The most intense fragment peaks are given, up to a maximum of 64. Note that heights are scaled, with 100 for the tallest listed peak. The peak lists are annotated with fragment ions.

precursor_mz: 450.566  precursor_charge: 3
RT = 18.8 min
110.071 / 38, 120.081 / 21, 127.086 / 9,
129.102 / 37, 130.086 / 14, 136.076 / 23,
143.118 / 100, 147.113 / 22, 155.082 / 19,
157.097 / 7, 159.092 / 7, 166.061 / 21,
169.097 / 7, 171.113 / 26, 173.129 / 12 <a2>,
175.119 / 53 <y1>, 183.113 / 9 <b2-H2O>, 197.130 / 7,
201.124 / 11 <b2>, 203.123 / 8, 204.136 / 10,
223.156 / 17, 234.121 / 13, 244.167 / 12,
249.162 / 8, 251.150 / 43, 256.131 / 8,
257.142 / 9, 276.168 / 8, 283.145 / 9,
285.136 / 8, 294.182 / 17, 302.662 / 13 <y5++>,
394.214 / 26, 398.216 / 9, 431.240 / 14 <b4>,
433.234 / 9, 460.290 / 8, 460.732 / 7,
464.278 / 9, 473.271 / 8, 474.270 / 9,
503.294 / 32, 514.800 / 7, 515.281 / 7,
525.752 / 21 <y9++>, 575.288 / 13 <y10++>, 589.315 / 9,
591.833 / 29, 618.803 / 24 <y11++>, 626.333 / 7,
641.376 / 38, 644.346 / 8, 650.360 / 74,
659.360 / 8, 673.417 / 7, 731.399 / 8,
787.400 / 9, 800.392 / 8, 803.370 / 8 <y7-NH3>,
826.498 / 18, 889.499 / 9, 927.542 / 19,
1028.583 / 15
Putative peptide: ISVMVTDSEGRR
Confidence: almost certain
PTMs: none | Chemical formula: C54H96N18O20S | Matched intensity: 16% | Bond coverage: 6 of 11 | Organism: Bos taurus

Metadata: Organism(s): Bos taurus. Recorded for this sample: strain: Holstein; material: rumen epithelium. Digestion enzyme: trypsin. Instrument used: Q Exactive HF. Fragmentation used: HCD.